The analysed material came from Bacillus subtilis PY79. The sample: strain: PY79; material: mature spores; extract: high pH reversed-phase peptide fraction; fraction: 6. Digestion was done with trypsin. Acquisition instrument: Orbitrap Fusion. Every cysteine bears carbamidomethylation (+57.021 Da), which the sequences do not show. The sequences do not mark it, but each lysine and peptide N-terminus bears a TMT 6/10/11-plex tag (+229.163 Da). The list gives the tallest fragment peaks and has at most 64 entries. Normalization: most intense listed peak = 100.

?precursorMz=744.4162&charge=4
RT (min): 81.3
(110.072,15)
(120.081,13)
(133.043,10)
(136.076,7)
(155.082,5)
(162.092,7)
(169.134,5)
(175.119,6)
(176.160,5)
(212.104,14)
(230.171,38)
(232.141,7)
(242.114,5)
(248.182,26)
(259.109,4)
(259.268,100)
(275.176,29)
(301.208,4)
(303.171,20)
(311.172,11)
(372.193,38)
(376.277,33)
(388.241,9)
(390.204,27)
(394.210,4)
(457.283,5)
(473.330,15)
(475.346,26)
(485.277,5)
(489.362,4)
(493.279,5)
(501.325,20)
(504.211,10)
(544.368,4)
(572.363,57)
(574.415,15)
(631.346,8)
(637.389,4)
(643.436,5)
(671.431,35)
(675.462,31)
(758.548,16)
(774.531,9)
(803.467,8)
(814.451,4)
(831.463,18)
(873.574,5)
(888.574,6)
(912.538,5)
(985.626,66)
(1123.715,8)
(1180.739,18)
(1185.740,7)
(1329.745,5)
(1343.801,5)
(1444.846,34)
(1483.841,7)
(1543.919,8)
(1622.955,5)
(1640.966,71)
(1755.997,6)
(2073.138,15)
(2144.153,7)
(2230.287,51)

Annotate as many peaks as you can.
| m/z | ion |
|---|---|
| 175.12 | y_1 +R |
| 758.55 | y_4 +IIK |
| 873.57 | y_5 +D |
| 1123.72 | y_7 +HL |
| 1180.74 | y_8 +G |
| 1343.80 | y_9 +Y |
| 1444.85 | y_10 +T |
| 1543.92 | y_11 +V |
| 1640.97 | y_12 +P |
| 1756.00 | y_13 +D |
| 301.21 | b_1 +A |
| 388.24 | b_2 +S |
| 501.33 | b_3 +I |
| 572.36 | b_4 +A |
| 671.43 | b_5 +V |
| 831.46 | b_6 +C |
| 1622.96 | y_12-H2O |
| 473.33 | a_3 |
| 544.37 | a_4 |
| 643.44 | a_5 |
| 803.47 | a_6 |
| 242.11 | internal-PGS |
| 504.21 | internal-PGSFD |
| 110.07 | H immonium |
| 120.08 | F immonium |
| 133.04 | C(cam) immonium |
| 136.08 | Y immonium |
| 230.17 | intact tag |

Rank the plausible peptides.
1) ASIAVCPGSFDPVTYGHLDIIKR - 90%

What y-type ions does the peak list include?
y1, y4, y5, y7, y8, y9, y10, y11, y12 and y13.

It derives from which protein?
Phosphopantetheine adenylyltransferase (coaD, O34797), residues 2 to 24.